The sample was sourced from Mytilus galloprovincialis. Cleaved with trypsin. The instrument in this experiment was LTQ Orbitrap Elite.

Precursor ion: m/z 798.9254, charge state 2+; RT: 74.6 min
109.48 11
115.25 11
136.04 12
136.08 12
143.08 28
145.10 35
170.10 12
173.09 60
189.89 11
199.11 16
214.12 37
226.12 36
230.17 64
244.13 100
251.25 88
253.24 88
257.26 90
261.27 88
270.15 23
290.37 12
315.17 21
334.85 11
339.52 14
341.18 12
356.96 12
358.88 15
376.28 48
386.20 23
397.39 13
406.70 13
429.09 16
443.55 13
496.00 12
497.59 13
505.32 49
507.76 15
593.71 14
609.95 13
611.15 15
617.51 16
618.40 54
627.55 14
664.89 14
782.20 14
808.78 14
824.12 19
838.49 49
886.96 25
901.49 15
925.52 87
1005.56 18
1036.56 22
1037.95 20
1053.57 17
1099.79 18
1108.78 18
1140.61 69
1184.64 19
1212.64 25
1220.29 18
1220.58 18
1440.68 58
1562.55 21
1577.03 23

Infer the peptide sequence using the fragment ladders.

A neutral mass of 1595.836 Da follows from the precursor at m/z 798.9254 with charge 2+.

The y ions, taken from the C-terminus, build up from water plus a proton (19.018):
y1 376.28: +357.26 = K(+229.16)
y2 505.32: +129.04 = E
y3 618.40: +113.08 = L/I
y5 838.49: +220.09 = a gap that could be G + Y
y6 925.52: +87.03 = S
y7 1053.57: +128.05 = Q
y8 1140.61: +87.04 = S
The gap from the last y ion to the whole peptide (MH+) is 456.23, which corresponds to an unassigned stretch

b series (read from the N-terminus; start 1.007, a proton):
b2 173.09: +172.08 = a gap that could be A + T
b3 244.13: +71.04 = A
b4 315.17: +71.04 = A
b5 386.20: +71.03 = A

Given the precursor mass, the b ion at 386.20 and the y ion at 1140.61 break bonds that are 71.04 apart: A

These steps get as far as (172.08 Da)AAAASQS(220.09 Da)LEK[+229.1629], leaving the gaps open. L is written for L/I.

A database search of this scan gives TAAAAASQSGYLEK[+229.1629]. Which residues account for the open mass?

TA accounts for the 172.08 gap (calc. 172.085).
GY accounts for the 220.09 gap (calc. 220.085).
The peptide's calculated mass is 1595.836 Da.

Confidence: 99%
Identified fragments:
b3: 244.13
y6: 925.52
y8: 1140.61
cleaved tag: 230.17
b2: 173.09
y3: 618.40
y2: 505.32
y5: 838.49
y1: 376.28
internal AAA: 214.12
b3-H2O: 226.12
a2: 145.10
b5: 386.20
y7-NH3: 1036.56
b4: 315.17
y7: 1053.57
immonium Y: 136.08